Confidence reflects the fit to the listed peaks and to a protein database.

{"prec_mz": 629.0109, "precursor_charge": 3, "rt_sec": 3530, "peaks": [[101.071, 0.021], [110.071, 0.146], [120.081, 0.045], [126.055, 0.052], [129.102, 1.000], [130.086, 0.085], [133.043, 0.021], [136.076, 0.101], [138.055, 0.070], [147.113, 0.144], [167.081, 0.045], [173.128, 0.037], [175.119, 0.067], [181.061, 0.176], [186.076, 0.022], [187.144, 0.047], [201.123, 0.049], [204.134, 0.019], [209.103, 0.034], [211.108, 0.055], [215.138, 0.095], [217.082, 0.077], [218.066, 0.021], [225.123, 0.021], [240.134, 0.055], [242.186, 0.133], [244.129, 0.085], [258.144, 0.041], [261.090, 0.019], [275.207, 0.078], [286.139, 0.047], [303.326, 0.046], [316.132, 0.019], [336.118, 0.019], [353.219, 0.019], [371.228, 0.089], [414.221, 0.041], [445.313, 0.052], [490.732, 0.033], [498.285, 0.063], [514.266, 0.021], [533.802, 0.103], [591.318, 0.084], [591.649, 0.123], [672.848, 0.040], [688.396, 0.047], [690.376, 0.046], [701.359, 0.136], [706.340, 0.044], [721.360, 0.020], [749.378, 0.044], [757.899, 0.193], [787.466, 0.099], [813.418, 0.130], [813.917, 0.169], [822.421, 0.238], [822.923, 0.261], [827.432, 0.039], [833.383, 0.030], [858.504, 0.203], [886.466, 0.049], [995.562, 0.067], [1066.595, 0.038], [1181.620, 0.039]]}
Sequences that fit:
  LKELGYDAHAVNEGLKK: 99%
Molecular formula: C84H137N23O26
Theoretical neutral mass: 1884.0105 Da
Intensity explained: 72%
Cleavages seen: 14 of 16
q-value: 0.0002
Order not fixed by the main ion series: N12-E13, G14-L15
Assigned peaks:
  129.10 y1-H2O+
  822.92 y15++ 13C
  822.42 y15++
  858.50 y8+
  757.90 y14++
  813.92 y15-H2O++ 13C
  110.07 Imm-H
  147.11 y1+
  701.36 y13++
  242.19 b2+
  813.42 y15-H2O++
  533.80 y10++
  136.08 Imm-Y
  787.47 y7+
  371.23 b3+
  130.09 y1-NH3+
  591.32 y11++
  275.21 y2+
  995.56 y9+
  498.29 y9++
  240.13 int. KE-H2O
  445.31 y4+
  886.47 y16++
  688.40 y6+
  258.14 int. KE
  672.85 y12++
  1181.62 y11+
  1066.60 y10+
  209.10 int. AH
  514.27 b9++
  336.12 int. GYD
  353.22 b3-H2O+

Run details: Sample details: organism: microbial mat metagenome (Epsilon- and Gammaproteobacteria); material: filamentous microbial biofilm; setting: shallow-water marine gas vent, about 3 m depth; extract: total protein, Laemmli buffer and urea, in-gel trypsin digest; method: label-free nanoLC-MS/MS, C18, Q Exactive HF, data-dependent acquisition. Protein digestion was performed with trypsin.